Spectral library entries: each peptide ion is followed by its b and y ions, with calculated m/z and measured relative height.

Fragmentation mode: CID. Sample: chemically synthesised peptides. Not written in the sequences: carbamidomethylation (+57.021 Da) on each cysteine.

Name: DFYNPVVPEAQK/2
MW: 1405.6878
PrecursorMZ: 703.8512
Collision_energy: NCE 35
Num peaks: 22
263.103 6 b2
275.171 1 y2
346.208 1 y3
426.166 9 b3
434.250 4 y8^2+
475.251 1 y4
491.272 5 y9^2+
540.209 25 b4
572.304 100 y5
637.262 2 b5
646.338 1 y11^2+
671.372 13 y6
736.330 7 b6
770.441 4 y7
835.398 56 b7
867.493 69 y8
932.451 1 b8
981.536 15 y9
1061.494 1 b9
1132.531 2 b10
1144.600 3 y10
1260.589 2 b11

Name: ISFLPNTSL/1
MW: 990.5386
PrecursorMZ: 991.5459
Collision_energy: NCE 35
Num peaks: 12
320.182 1 y3
348.192 1 b3
434.225 1 y4
461.276 2 b4
531.277 100 y5
558.329 1 b5
644.361 14 y6
672.372 3 b6
773.419 9 b7
791.430 7 y7
860.451 13 b8
878.462 2 y8

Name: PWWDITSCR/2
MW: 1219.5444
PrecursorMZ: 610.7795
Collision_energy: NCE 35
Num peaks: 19
175.119 1 y1
262.118 1 y4^2+
284.139 37 b2
335.150 3 y2
376.174 1 y6^2+
422.182 12 y3
469.213 1 y7^2+
470.219 10 b3
523.229 31 y4
562.253 6 y8^2+
585.246 18 b4
636.313 21 y5
698.330 11 b5
751.340 35 y6
799.377 4 b6
886.409 1 b7
937.420 100 y7
1046.440 1 b8
1123.499 7 y8

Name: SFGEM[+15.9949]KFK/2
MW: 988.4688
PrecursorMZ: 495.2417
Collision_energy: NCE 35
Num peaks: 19
147.113 2 y1
235.108 21 b2
285.159 1 y4^2+
292.129 4 b3
294.181 9 y2
348.655 1 b6^2+
349.681 1 y5^2+
378.191 39 y6^2+
421.172 4 b4
422.189 4 b7^2+
422.276 4 y3
451.726 26 y7^2+
568.207 2 b5
569.312 15 y4
696.302 5 b6
698.354 6 y5
755.376 100 y6
843.371 14 b7
902.444 1 y7

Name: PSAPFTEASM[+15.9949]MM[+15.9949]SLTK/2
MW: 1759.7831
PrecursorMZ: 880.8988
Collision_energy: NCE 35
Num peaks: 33
248.160 1 y2
256.129 3 b3
353.182 1 b4
361.245 3 y3
448.277 5 y4
500.250 7 b5
516.232 1 y9^2+
595.312 8 y5
601.298 5 b6
631.277 4 y11^2+
704.811 3 y12^2+
726.352 4 y6
730.341 21 b7
753.338 100 y13^2+
788.856 53 y14^2+
801.378 14 b8
832.372 9 y15^2+
873.388 39 y7
888.410 1 b9
960.420 36 y8
1031.457 45 y9
1035.445 2 b10
1160.500 25 y10
1166.486 3 b11
1261.547 25 y11
1313.521 3 b12
1400.553 2 b13
1408.616 6 y12
1505.668 30 y13
1513.637 5 b14
1576.706 2 y14
1614.685 5 b15
1663.738 1 y15

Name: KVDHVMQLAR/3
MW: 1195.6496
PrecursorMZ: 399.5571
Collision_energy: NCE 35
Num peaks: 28
172.102 1 b3^2+
175.119 10 y1
180.124 1 y3^2+
228.171 1 b2
240.632 4 b4^2+
244.153 5 y4^2+
246.156 14 y2
290.166 29 b5^2+
309.673 26 y5^2+
343.198 2 b3
355.686 27 b6^2+
359.207 64 y6^2+
359.240 64 y3
419.716 12 b7^2+
427.737 14 y7^2+
476.258 12 b8^2+
480.257 48 b4
485.250 29 y8^2+
487.299 100 y4
511.776 2 b9^2+
534.785 57 y9^2+
579.325 18 b5
618.339 71 y5
710.365 4 b6
717.408 7 y6
838.424 1 b7
854.466 1 y7
969.493 1 y8